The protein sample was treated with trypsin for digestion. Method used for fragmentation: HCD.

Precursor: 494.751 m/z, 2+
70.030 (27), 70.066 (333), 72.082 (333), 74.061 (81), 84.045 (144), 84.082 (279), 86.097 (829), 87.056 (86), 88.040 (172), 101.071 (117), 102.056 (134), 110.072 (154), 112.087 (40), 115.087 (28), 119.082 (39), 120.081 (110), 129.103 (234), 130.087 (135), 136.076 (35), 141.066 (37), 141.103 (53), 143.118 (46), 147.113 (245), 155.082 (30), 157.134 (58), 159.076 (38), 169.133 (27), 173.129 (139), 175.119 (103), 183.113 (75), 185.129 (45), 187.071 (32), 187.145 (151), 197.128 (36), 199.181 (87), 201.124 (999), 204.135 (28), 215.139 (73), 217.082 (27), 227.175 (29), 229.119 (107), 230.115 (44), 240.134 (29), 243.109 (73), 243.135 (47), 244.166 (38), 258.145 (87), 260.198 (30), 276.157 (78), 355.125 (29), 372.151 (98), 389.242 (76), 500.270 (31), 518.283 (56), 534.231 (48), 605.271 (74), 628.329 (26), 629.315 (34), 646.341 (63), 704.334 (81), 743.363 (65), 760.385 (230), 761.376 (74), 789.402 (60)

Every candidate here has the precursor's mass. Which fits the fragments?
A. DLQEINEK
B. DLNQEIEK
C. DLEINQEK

It's B: DLNQEIEK.

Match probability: 99%
Ion assignments: 201.124: a2+; 86.097: imm(L/I); 84.082: imm(K-NH3); 147.113: y1+; 129.103: y1-H2O+; 760.385: y6+; 88.040: a1+; 84.045: imm(E-H2O); 130.087: y1-NH3+; 102.056: imm(E); 101.071: imm(Q); 229.119: b2+; 372.151: int NQE; 258.145: y2-H2O+; 87.056: imm(N); 276.157: y2+; 389.242: y3+; 215.139: int EI-CO; 243.109: int NQ; 743.363: y6-NH3+; 646.341: y5+; 518.283: y4+; 243.135: int EI; 629.315: y5-NH3+; 500.270: y4-H2O+; 628.329: y5-H2O+